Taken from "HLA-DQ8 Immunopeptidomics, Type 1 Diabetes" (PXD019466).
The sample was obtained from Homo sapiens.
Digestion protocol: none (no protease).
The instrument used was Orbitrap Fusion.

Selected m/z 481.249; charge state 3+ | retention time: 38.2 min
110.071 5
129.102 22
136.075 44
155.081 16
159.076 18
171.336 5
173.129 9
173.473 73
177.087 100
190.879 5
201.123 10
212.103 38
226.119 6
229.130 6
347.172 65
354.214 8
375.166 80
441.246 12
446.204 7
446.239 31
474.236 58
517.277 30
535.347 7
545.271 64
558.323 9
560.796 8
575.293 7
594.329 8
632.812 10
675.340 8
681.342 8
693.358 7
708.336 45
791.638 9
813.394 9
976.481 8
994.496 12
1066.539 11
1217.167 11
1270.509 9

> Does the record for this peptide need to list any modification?
No, none.

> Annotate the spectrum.
imm. Y at 136.075, b2+ at 155.081, y2-H2O+ at 159.076, int. TV-CO at 173.129, y2+ at 177.087, int. TV at 201.123, b3+ at 212.103, a4+ at 347.172, b4+ at 375.166, a5+ at 446.239, b5+ at 474.236, a6+ at 517.277, b6+ at 545.271, b14-NH3++ at 675.340, b7+ at 708.336, b10-H2O+ at 976.481, b10+ at 994.496

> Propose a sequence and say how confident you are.
PGGYVAYSKAATVTG
Confidence: 0.99

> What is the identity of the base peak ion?
m/z 177.087 is identified as y2+, representing the last 2 residues (TG), charge 1+.

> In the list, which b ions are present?
b2, b3, b4, b5, b6, b7 and b10.

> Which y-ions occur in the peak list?
y2.

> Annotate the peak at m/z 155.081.
m/z 155.081, ion b2+, the first 2 residues (PG), charge 1+.